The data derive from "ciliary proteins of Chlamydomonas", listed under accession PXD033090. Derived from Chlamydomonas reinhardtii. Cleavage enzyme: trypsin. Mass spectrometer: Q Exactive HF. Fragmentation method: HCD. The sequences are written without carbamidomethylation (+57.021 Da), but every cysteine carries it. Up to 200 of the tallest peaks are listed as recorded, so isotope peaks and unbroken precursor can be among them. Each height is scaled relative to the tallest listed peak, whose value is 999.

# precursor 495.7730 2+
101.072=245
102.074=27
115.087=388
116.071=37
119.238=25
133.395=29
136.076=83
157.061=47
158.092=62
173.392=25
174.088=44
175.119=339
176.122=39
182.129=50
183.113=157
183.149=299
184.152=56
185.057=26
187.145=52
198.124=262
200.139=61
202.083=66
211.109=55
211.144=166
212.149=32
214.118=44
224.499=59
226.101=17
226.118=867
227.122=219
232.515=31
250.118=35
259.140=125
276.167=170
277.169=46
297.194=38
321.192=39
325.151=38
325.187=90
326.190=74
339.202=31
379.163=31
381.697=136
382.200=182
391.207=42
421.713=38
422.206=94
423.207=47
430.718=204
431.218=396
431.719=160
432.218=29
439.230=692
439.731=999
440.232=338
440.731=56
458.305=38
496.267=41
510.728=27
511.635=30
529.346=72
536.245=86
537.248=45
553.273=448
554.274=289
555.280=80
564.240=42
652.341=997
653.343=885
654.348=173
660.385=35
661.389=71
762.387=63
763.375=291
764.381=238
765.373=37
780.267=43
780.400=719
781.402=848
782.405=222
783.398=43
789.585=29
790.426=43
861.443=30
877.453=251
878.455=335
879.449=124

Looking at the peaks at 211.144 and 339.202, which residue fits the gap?
Between the peaks lies a gap of 128.058, matching glutamine (Q), for which the residue mass is 128.059.

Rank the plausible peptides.
LPQVNYTR
Reliability: 99%

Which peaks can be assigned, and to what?
175.119 y1, 276.167 y2, 439.230 y3, 553.273 y4, 652.341 y5, 780.400 y6, 877.453 y7, 211.144 b2, 339.202 b3, 158.092 y1-17, 259.140 y2-17, 422.206 y3-17, 536.245 y4-17, 762.387 y6-18, 763.375 y6-17, 381.697 y6-18(2+), 430.718 y7-17(2+), 321.192 b3-18, 183.149 a2, 198.124 int(PQ-28), 214.118 int(VN), 226.118 int(PQ), 325.187 int(PQV), 379.163 int(NYT), 101.072 immonium Q, 136.076 immonium Y, 102.074 immonium Q M+1, 176.122 y1 M+1, 184.152 a2 M+1, 212.149 b2 M+1, 227.122 int(PQ) M+1, 277.169 y2 M+1, 423.207 y3-17 M+1, 440.232 y3 M+1, 537.248 y4-17 M+1, 554.274 y4 M+1, 555.280 y4 M+2, 764.381 y6-17 M+1

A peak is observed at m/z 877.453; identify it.
Identity of m/z 877.453: y7 - the last 7 residues (PQVNYTR), charge 1+.

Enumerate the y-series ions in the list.
y1, y2, y3, y4, y5, y6 and y7.

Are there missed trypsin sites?
None.

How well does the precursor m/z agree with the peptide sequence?
Theoretical m/z = 495.7720, thus error = +2.0 ppm.